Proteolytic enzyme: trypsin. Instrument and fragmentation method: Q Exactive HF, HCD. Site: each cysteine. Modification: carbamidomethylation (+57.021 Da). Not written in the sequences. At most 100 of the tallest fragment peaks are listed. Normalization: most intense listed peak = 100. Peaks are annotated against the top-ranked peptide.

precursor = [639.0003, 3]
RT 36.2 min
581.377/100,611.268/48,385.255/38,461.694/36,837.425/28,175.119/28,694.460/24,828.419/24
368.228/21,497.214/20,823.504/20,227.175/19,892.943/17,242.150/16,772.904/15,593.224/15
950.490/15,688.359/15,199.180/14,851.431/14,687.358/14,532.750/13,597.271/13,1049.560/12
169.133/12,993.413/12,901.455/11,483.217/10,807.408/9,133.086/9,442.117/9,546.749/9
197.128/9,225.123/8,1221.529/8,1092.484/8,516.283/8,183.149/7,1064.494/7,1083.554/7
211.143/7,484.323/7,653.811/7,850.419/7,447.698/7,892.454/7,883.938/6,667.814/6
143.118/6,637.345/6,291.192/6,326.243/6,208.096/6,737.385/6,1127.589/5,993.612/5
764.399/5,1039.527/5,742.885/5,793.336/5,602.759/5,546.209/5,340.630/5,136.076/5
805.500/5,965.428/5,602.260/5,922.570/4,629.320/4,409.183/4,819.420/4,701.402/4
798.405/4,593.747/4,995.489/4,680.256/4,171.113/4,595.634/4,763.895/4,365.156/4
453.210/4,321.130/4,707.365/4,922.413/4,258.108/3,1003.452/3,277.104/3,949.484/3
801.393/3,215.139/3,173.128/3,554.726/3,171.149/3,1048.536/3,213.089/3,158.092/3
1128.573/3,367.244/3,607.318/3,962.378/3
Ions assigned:
m/z 175.119: y1
m/z 385.255: y3
m/z 484.323: y4
m/z 581.377: y5
m/z 291.192: y5²⁺
m/z 694.460: y6
m/z 823.504: y7
m/z 922.570: y8
m/z 993.612: y9
m/z 737.385: y13²⁺
m/z 772.904: y14²⁺
m/z 837.425: y15²⁺
m/z 901.455: y16²⁺
m/z 242.150: b2
m/z 680.256: b6
m/z 793.336: b7
m/z 993.413: b9
m/z 1092.484: b10
m/z 1221.529: b11
m/z 158.092: y1-NH3
m/z 367.244: y3-H2O
m/z 368.228: y3-NH3
m/z 763.895: y14-H2O²⁺
m/z 828.419: y15-H2O²⁺
m/z 892.454: y16-H2O²⁺
m/z 892.943: y16-NH3²⁺
m/z 225.123: b2-NH3
m/z 965.428: a9
m/z 1064.494: a10
m/z 143.118: AV-CO internal
m/z 169.133: PV-CO internal
m/z 171.113: AV internal
m/z 183.149: LP-CO internal
m/z 197.128: PV internal
m/z 211.143: LP internal
m/z 258.108: QE internal
m/z 764.399: y14-H2O²⁺ iso1
ID: LQEAAELEAVELPVPIR with a calcium ion in place of two protons (+37.947 Da); the site is not settled (90%)
Neutral mass: 1913.979 Da